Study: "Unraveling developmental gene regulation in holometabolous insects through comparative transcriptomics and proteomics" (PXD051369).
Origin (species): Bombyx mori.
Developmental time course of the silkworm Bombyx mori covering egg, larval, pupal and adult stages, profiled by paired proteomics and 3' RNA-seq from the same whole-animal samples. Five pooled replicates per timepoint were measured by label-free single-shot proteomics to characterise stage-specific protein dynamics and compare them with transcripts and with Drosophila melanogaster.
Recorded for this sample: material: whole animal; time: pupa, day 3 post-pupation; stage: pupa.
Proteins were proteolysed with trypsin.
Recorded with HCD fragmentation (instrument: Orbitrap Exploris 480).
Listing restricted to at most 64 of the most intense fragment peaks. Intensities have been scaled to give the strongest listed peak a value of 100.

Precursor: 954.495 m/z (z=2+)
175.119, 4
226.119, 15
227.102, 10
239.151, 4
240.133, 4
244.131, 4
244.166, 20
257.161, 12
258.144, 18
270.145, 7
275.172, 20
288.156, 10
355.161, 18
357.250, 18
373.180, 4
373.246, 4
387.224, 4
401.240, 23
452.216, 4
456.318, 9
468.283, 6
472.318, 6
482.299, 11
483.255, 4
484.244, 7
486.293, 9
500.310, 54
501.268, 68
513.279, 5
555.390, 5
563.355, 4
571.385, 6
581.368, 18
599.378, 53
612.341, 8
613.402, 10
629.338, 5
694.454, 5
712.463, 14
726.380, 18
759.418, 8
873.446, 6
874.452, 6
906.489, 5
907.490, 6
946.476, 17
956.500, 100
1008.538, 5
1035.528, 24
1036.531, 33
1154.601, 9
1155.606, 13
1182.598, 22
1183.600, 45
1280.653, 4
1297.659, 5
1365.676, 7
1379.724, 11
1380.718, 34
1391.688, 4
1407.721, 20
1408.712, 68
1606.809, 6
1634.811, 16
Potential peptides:
  RVQEVFFEFPQPEQK, 90%
Mods: none | Chemical formula: C89H130N22O25 | Calculated monoisotopic mass: 1906.9577 Da | Share of listed intensity explained: 28% | Cleavages seen: 7 of 14 | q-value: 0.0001 | Protein: Uncharacterized protein (A0A8R1WF36) | Position in protein: 52-66 | Taxon: Bombyx mori | Measured neutral mass: 1906.975 Da | Order taken from the database: R1-E4, V5-F6, P10-Q11, P12-E13, Q14-K15
Matched peaks: 239.151 (b2-NH3+), 257.161 (y2-H2O+), 258.144 (y2-NH3+), 275.172 (y2+), 355.161 (internal-QPE), 452.216 (internal-PQPE), 483.255 (y4-H2O+), 484.244 (y4-NH3+), 501.268 (y4+), 513.279 (b4+), 726.380 (y6+), 759.418 (b6+), 873.446 (y7+), 874.452 (y7+ 13C), 906.489 (b7+), 907.490 (b7+ 13C), 1035.528 (b8+), 1154.601 (a9+), 1182.598 (b9+), 1407.721 (b11+)